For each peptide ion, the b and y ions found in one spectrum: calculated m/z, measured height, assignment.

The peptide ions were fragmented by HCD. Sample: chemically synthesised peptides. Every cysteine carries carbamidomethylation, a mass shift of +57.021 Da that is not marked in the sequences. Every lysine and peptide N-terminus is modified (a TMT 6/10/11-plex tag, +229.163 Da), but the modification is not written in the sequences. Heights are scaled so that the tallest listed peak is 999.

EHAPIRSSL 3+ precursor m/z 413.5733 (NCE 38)
110.0706 490 imm(H)
132.1019 30 y1
219.1339 10 y2
248.6395 589 b2^2
284.1581 30 b3^2
332.6844 10 b4^2
336.7056 160 y6^2
359.2128 999 b1
462.2671 190 y4
467.2770 20 b6^2
496.2717 749 b2
567.3088 110 b3
575.3511 290 y5
672.4039 769 y6
743.4410 70 y7

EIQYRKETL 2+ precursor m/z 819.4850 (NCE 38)
233.1496 30 y2
359.2128 999 b1
460.2636 50 b5^2
472.2969 390 b2
519.8109 70 y6^2
583.8402 170 y7^2
600.3555 460 b3
638.8925 120 b6^2
640.3822 819 y8^2
703.4138 679 b7^2
719.4501 350 y4
753.9377 340 b8^2
875.5512 100 y5
919.5199 210 b5
1038.6145 100 y6
1166.6731 210 y7
1279.7572 260 y8

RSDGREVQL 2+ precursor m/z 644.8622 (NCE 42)
132.1019 20 y1
260.1605 40 y2
386.2713 60 b1
401.2301 50 b5^2
465.7514 70 b6^2
473.3033 10 b2
515.2856 70 b7^2
579.3149 190 b8^2
588.3303 999 b3
644.3726 40 y5
645.3517 440 b4
701.3940 230 y6
816.4210 20 y7
903.4531 60 y8

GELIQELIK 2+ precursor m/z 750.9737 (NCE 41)
287.1917 180 b1
376.2757 709 y1
416.2343 999 b2
489.3598 310 y2
529.3184 889 b3
602.4438 250 y3
642.4024 509 b4
731.4865 160 y4
770.4610 400 b5
859.5450 160 y5
899.5035 559 b6
972.6291 70 y6
1012.5876 220 b7
1085.7131 30 y7
1125.6716 60 b8

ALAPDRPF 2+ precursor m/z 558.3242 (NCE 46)
166.0863 20 y1
263.1390 480 y2
301.2073 999 b1
414.2914 619 b2
419.2401 290 y3
427.2583 110 b6^2
485.3285 609 b3
631.3198 70 y5
697.4082 200 b5
702.3569 50 y6
815.4410 30 y7

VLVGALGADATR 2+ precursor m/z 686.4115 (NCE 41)
175.1190 539 y1
276.1666 80 y2
329.2386 889 b1
347.2037 999 y3
442.3227 629 b2
462.2307 60 y4
533.2678 30 y5
541.3911 240 b3
590.2892 80 y6
598.4125 330 b4
669.4497 509 b5
703.3734 70 y7
774.4105 60 y8
782.5338 110 b6
831.4319 300 y9
839.5552 110 b7
910.5923 30 b8
930.5003 220 y10
1025.6193 120 b9
1043.5844 310 y11
1096.6564 20 b10

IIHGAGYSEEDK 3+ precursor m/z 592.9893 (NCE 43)
297.2023 879 b3^2
325.7130 999 b4^2
343.2543 500 b1
361.2315 300 b5^2
376.2757 460 y1
389.7423 440 b6^2
456.3383 889 b2
491.3027 200 y2
514.7900 10 b8^2
593.3973 90 b3
620.3453 160 y3
650.4187 60 b4
721.4558 30 b5
749.3879 80 y4
778.4773 60 b6
836.4199 120 y5
999.4832 10 y6
1056.5046 20 y7

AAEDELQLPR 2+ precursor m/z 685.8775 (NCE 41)
175.1190 250 y1
272.1717 480 y2
301.2073 330 b1
372.2444 180 b2
385.2558 110 y3
501.2870 200 b3
513.3143 70 y4
616.3140 679 b4
626.3984 260 y5
745.3566 999 b5
755.4410 440 y6
858.4406 420 b6
870.4680 120 y7
986.4992 250 b7
999.5106 50 y8
1070.5476 110 y9
1099.5833 30 b8

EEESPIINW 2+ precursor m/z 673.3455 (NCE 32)
205.0972 110 y1
319.1401 190 y2
359.2128 30 b1
432.2242 20 y3
488.2554 40 b2
617.2980 120 b3
642.3610 10 y5
704.3300 430 b4
801.3828 80 b5
914.4669 999 b6
1027.5509 380 b7
1141.5939 110 b8

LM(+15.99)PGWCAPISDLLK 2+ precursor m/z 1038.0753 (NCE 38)
343.2543 999 b1
376.2757 899 y1
489.3598 340 y2
490.2897 500 b2
507.8235 10 y7^2
602.4438 659 y3
644.3639 40 b4
717.4708 120 y4
793.4341 50 y12^2
804.5028 250 y5
830.4432 50 b5
917.5869 30 y6
990.4739 60 b6
1014.6396 549 y7
1061.5110 70 b7
1085.6768 170 y8
1245.7074 130 y9
1431.7867 50 y10
1473.7068 20 b11
1488.8082 30 y11
1585.8610 130 y12

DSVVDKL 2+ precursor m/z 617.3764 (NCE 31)
132.1019 10 y1
345.1971 310 b1
432.2292 130 b2
489.3598 999 y2
531.2976 190 b3
551.8290 430 b6^2
604.3867 180 y3
630.3660 180 b4
703.4551 200 y4
745.3929 819 b5
802.5236 80 y5
889.5556 230 y6

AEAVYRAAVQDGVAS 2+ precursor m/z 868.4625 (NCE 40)
106.0499 50 y1
177.0870 100 y2
301.2073 280 b1
430.2499 320 b2
495.7821 60 b7^2
501.2870 370 b3
531.3007 120 b8^2
580.8349 70 b9^2
600.3555 589 b4
644.8642 130 b10^2
702.3777 999 b11^2
730.8884 480 b12^2
763.4188 180 b5
780.4226 200 b13^2
815.9412 80 b14^2
973.5061 250 y10
1061.5941 30 b8
1136.5695 40 y11
1160.6625 30 b9
1235.6378 30 y12
1306.6750 80 y13
1403.7480 40 b11
1460.7695 30 b12

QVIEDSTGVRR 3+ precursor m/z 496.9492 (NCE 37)
175.1190 390 y1
244.1586 40 y4^2
294.6824 60 y5^2
331.2201 40 y2
338.1985 999 y6^2
358.2288 480 b1
395.7119 180 y7^2
430.2885 20 y3
457.2972 879 b2
460.2332 30 y8^2
487.3099 100 y4
516.7753 70 y9^2
566.3094 130 y10^2
570.3813 400 b3
588.3576 50 y5
657.8644 140 b10^2
675.3896 130 y6
699.4238 230 b4
790.4166 60 y7
814.4508 589 b5
901.4828 70 b6
919.4592 70 y8
1032.5432 40 y9
1059.5520 20 b8
1131.6117 30 y10
1158.6204 20 b9

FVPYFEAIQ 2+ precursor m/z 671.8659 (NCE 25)
147.0764 646 y1
260.1605 366 y2
476.3070 219 b2
736.4232 390 b4
883.4915 317 b5
1012.5341 280 b6
1083.5713 999 b7
1196.6553 609 b8